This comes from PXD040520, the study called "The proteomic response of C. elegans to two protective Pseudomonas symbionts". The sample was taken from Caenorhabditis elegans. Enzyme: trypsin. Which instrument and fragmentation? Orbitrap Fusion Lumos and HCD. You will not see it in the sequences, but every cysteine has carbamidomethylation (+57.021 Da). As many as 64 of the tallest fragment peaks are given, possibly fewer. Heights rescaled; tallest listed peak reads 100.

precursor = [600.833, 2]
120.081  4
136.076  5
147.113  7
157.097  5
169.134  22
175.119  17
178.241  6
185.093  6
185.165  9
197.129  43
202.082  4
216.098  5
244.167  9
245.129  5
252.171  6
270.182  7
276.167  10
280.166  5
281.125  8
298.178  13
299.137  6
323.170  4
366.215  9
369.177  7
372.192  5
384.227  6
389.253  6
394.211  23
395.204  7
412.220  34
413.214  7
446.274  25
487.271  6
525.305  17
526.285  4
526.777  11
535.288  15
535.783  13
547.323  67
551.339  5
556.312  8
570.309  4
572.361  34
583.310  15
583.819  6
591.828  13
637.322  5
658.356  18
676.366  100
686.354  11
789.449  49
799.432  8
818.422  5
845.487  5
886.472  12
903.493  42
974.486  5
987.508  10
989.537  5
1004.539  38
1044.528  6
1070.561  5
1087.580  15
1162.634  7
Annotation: {"175.119": "y1 +R", "276.167": "y2 +T", "389.253": "y3 +L", "446.274": "y4 +G", "547.323": "y5 +T", "676.366": "y6 +E", "789.449": "y7 +L", "903.493": "y8 +N", "1004.539": "y9 +T", "197.129": "b2 +[Delta:H(2)C(2)]-LG", "298.178": "b3 +T", "412.220": "b4 +N", "525.305": "b5 +L", "658.356": "y6-18", "886.472": "y8-17", "987.508": "y9-17", "1044.528": "y10-17", "280.166": "b3-18", "394.211": "b4-18", "637.322": "b6-17", "169.134": "a2", "270.182": "a3", "384.227": "a4", "591.828": "p-18^2", "216.098": "int(TN)"}
Plausible peptides:
1. [Delta:H(2)C(2)]-LGTNLETGLTR [0.75]
2. other [0.25]